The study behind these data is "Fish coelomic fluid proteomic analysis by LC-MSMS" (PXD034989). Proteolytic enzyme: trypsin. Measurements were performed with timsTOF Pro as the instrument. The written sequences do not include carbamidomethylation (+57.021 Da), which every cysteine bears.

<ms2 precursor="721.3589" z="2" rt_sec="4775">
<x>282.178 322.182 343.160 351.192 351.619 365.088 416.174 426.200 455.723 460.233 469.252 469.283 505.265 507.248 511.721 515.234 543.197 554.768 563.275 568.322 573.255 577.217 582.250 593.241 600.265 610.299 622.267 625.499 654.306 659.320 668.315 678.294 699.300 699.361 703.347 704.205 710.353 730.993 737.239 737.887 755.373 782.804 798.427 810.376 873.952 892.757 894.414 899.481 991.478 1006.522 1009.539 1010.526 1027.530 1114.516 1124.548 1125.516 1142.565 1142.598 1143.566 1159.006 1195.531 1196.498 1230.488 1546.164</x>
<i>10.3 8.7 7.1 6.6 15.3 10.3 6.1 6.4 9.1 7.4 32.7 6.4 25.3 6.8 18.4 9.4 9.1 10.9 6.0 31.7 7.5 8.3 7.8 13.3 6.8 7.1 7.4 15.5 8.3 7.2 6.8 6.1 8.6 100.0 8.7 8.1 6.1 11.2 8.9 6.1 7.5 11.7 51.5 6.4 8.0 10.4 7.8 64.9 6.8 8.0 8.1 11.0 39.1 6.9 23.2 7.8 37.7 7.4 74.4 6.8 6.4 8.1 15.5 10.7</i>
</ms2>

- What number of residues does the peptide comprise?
  Its length is 12 residues.

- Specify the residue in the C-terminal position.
  Arginine, R.

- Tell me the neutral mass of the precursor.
  1440.703 Da, obtained as 2 × (m/z − 1.00728).

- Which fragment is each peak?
  y2 at 322.182; internal VDQ at 343.160; y3 at 469.252; y8-H2O^2 at 505.265; y9-NH3^2 at 563.275; y4 at 568.322; y5 at 699.361; y6 at 798.427; y7 at 899.481; y8-H2O at 1009.539; y8 at 1027.530; y9-H2O at 1124.548; y9-NH3 at 1125.516; y9 at 1142.565

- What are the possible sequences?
  AEVDQTVMVFFR (prob. 99%)

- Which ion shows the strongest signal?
  m/z 699.361 corresponds to y5, i.e. the last 5 residues (MVFFR), charge 1+.